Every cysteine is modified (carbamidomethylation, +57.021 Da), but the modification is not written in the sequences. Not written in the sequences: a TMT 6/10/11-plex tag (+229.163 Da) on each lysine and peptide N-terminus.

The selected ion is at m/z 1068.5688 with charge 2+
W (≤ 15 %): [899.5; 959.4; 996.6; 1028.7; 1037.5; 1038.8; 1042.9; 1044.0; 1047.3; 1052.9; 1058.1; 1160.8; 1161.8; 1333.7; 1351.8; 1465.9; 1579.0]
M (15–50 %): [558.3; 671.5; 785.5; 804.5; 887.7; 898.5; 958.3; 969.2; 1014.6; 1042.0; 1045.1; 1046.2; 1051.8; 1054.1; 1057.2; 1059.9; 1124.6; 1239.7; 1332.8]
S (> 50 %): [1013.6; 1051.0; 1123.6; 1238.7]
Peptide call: AWALNLN[+0.9840]GFDVEEAK (moderate, 70%); alternatively other (very low, 30%)
Neutral mass: 2135.123 Da
Fragment annotation:
ion	m/z
b3	558.3
b4	671.5
b5	785.5
y5	804.5
b6	898.5
b6 isotope	899.5
b7-NH3	996.6
b7	1013.6
b7 isotope	1014.6
prec-H2O++	1059.9
y8	1123.6
y8 isotope	1124.6
y9	1238.7
y9 isotope	1239.7
b10	1332.8
y10	1351.8
y11	1465.9
y12	1579.0

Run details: The sample was obtained from Homo sapiens. Recorded for this sample: material: GFP-trap pulldown from cultured cells; treatment: GFP-trap pull-down; method: TMT 10plex, high-pH fractionated, SPS-MS3, Proteome Discoverer result file. The sample was digested using trypsin. Fragmentation by CID. The fragment scans are low resolution (about ±0.5 m/z).